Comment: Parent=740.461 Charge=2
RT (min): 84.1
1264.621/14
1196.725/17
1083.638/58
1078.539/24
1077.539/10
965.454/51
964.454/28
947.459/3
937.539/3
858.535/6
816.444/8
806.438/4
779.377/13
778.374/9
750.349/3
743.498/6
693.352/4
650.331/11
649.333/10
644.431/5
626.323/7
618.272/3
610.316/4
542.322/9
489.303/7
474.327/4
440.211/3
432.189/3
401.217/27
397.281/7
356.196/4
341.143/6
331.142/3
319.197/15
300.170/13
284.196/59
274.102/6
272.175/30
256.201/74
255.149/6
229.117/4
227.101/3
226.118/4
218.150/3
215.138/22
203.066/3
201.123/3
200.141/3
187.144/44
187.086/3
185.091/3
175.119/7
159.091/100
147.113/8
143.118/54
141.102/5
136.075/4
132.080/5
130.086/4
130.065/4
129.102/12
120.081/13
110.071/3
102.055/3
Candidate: [+57.0215]-IIIPQDVGLTILK - 70%; alternatively another sequence or form - 30%
Peaks accounted for: [(147.113, "y1 +K"), (474.327, "y4 +TIL"), (644.431, "y6 +GL"), (743.498, "y7 +V"), (858.535, "y8 +D"), (1083.638, "y10 +PQ"), (542.322, "y10(2+)"), (1196.725, "y11 +I"), (284.196, "b2 +[+57.0215]-II"), (397.281, "b3 +I"), (129.102, "y1-H2O"), (130.086, "y1-NH3"), (143.118, "a1"), (256.201, "a2"), (341.143, "PQD internal"), (440.211, "PQDV internal"), (610.316, "PQDVGL internal")]

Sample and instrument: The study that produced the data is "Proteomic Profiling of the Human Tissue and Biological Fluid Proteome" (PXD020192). Source species: Homo sapiens. Pulverized frozen autopsy tissue extracted with 0.2% RapiGest in ammonium bicarbonate, pooled by tissue type, reduced with DTT, alkylated with iodoacetamide, trypsin digested; label-free LC-MS/MS on Q Exactive HF-X. Recorded for this sample: material: medulla oblongata; clinical group: normal. Proteolytic enzyme: trypsin. The fragments were produced by HCD.